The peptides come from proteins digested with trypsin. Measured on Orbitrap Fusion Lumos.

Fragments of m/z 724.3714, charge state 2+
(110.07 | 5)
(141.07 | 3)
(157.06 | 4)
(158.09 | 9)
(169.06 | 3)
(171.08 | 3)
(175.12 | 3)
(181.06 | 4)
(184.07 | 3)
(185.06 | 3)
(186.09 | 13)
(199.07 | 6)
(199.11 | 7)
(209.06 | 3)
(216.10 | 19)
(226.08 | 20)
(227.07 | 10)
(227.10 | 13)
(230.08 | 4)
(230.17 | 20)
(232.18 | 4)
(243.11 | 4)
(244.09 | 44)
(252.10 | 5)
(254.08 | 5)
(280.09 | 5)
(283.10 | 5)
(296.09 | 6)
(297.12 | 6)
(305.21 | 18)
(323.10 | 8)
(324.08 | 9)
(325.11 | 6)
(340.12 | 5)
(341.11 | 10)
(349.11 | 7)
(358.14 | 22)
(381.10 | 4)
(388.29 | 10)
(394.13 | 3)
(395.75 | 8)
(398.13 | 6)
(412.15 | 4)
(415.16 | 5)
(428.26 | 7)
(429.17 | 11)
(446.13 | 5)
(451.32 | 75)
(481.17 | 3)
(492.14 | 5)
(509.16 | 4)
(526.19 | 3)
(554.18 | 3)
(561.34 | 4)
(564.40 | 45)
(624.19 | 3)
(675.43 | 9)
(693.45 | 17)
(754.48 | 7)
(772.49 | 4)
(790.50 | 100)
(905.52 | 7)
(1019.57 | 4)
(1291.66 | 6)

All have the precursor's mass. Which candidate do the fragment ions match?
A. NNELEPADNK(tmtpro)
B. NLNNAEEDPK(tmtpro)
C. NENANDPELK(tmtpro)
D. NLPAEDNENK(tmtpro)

Candidate C.

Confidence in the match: firm
Annotated peaks: {"158.09": "NA-CO internal", "186.09": "NA internal", "199.11": "PE-CO internal", "216.10": "a(2)", "226.08": "b(2)-H2O", "227.07": "b(2)-NH3", "227.10": "PE internal", "230.08": "ND internal", "244.09": "b(2)", "305.21": "intact tag", "340.12": "b(3)-H2O", "341.11": "b(3)-NH3", "358.14": "b(3)", "412.15": "b(4)-NH3", "415.16": "NAND internal", "429.17": "b(4)", "451.32": "y(1)", "526.19": "b(5)-NH3", "564.40": "y(2)", "675.43": "y(3)-H2O", "693.45": "y(3)", "772.49": "y(4)-H2O", "790.50": "y(4)", "905.52": "y(5)", "1019.57": "y(6)"}